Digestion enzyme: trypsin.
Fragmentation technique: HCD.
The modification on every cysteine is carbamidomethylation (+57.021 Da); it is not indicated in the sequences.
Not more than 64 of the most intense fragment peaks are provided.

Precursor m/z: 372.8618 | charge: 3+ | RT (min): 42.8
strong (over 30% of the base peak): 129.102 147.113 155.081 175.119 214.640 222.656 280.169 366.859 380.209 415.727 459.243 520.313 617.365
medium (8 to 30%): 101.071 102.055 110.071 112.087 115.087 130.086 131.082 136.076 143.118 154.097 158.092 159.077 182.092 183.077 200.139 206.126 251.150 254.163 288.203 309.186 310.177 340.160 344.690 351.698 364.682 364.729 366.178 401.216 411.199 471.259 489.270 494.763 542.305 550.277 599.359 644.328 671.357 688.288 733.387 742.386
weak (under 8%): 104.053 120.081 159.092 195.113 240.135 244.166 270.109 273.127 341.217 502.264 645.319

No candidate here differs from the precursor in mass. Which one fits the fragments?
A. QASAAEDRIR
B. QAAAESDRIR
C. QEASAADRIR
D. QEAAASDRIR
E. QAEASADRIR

Choose A, QASAAEDRIR. Count of matched b and y ions: 9 for A, 6 for B, 5 for C, 5 for D and 6 for E.

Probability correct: 99%
Identified fragments: y(1) at 175.119; y(2) at 288.203; y(3)^2+ at 222.656; y(4)^2+ at 280.169; y(5)^2+ at 344.690; y(6)^2+ at 380.209; y(7)^2+ at 415.727; y(8)^2+ at 459.243; y(9)^2+ at 494.763; y(1)-17 at 158.092; y(4)-17 at 542.305; y(6)-17 at 742.386; b(2)-18 at 182.092; b(2)-17 at 183.077; b(3)-17 at 270.109; b(4)-18 at 340.160; b(5)-18 at 411.199; a(1) at 101.071; precursor-18^3+ at 366.859; internal AS-28 at 131.082; internal AS at 159.077; E immonium at 102.055; R-17 immonium at 112.087